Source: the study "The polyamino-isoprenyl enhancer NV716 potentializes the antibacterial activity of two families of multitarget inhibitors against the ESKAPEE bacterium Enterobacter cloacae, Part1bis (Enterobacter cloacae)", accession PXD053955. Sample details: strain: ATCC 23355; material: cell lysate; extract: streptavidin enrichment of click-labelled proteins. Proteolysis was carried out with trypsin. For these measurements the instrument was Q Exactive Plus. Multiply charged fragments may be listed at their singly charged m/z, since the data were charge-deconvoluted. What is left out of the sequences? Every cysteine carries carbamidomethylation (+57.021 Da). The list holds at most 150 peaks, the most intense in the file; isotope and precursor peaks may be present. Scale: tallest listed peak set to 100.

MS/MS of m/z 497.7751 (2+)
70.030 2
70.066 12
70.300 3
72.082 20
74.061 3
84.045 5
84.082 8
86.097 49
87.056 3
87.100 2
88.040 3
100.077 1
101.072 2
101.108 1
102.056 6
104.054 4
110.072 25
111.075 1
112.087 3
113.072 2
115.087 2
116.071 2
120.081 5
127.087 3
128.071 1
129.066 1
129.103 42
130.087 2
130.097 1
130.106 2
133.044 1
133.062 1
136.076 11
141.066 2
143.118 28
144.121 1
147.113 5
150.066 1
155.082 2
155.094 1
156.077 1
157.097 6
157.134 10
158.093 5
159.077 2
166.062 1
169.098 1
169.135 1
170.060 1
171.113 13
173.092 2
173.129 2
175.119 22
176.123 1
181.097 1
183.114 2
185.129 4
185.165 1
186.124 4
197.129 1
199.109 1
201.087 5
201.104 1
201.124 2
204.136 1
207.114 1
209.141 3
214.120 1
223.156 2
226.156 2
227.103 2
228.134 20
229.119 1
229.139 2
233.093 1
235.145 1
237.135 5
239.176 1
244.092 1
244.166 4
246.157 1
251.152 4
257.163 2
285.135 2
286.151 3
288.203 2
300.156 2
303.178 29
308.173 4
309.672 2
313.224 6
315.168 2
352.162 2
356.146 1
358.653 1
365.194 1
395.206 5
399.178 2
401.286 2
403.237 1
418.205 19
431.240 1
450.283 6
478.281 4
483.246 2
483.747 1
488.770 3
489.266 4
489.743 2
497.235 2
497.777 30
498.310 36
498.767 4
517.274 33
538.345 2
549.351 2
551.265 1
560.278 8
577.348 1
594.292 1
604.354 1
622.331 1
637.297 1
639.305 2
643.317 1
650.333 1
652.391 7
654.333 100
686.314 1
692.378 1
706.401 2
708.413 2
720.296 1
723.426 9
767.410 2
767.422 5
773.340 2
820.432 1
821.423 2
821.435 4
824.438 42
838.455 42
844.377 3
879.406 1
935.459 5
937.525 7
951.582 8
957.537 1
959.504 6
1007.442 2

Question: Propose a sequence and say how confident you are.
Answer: GLGLHVDGAR
Confidence: high

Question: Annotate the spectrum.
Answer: 72.082 is V immonium; 86.097 is L/I immonium; 87.100 is L/I immonium isotope; 88.040 is D immonium; 101.072 is int(GA-CO); 110.072 is H immonium; 111.075 is H immonium isotope; 112.087 is R-NH3 immonium; 129.066 is int(GA); 143.118 is a2; 144.121 is a2 isotope; 158.093 is y1-NH3; 171.113 is b2; 175.119 is y1; 176.123 is y1 isotope; 209.141 is int(HV-CO); 223.156 is int(LH-CO); 228.134 is b3; 229.139 is b3 isotope; 237.135 is int(HV); 244.092 is int(DGA); 246.157 is y2; 251.152 is int(LH); 286.151 is y3-NH3; 303.178 is y3; 308.173 is int(GLH); 352.162 is int(HVD); 418.205 is y4; 450.283 is a5; 478.281 is b5; 488.770 is parent-H2O^2+; 489.266 is parent-NH3^2+; 497.777 is parent^2+; 517.274 is y5; 549.351 is a6; 577.348 is b6; 654.333 is y6; 692.378 is b7; 767.410 is y7; 820.432 is b9; 824.438 is y8; 937.525 is y9

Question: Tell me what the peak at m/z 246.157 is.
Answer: You are looking at y2 at m/z 246.157, which corresponds to the last 2 residues (AR), charge 1+.